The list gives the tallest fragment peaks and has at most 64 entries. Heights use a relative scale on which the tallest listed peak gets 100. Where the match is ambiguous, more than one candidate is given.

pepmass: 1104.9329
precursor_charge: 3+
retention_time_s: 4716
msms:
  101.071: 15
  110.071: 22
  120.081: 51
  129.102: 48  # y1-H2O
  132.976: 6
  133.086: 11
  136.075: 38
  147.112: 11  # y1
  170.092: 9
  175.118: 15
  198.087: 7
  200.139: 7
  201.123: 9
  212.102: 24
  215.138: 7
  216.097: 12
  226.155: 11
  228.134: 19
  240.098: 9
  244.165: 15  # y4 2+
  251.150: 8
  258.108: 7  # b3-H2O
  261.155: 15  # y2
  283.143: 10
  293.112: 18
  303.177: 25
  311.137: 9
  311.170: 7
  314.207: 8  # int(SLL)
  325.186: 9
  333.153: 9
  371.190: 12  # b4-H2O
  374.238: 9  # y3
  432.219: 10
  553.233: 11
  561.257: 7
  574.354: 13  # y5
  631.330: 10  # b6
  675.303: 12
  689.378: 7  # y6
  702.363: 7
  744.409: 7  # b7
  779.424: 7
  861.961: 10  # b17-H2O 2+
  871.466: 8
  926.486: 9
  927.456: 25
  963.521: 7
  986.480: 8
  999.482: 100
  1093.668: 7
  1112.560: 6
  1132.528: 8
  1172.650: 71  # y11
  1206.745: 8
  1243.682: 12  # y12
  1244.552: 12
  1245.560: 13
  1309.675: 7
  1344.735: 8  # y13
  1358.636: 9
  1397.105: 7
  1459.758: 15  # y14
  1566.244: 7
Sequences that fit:
- STSLLELAPKPTSSINTIDTAPLSSVDSLINK, 90%
Mods: none
Calculated mass: 3311.7712 Da
Precursor mass error: +1.7 ppm
Backbone bonds with an ion: 12 of 31
Neutral mass: 3311.777 Da
Stretches of unproven order: S1-E6, A8-I18, P22-V26

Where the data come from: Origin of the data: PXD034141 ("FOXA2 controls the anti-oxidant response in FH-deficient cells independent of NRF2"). Origin (species): Mus musculus. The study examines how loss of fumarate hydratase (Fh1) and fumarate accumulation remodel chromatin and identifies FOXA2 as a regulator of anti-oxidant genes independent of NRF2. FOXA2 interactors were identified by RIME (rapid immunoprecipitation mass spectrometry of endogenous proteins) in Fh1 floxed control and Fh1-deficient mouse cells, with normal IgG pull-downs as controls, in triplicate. The digest was prepared with trypsin. The peptide ions were fragmented by HCD; the mass spectrometer was Q Exactive HF.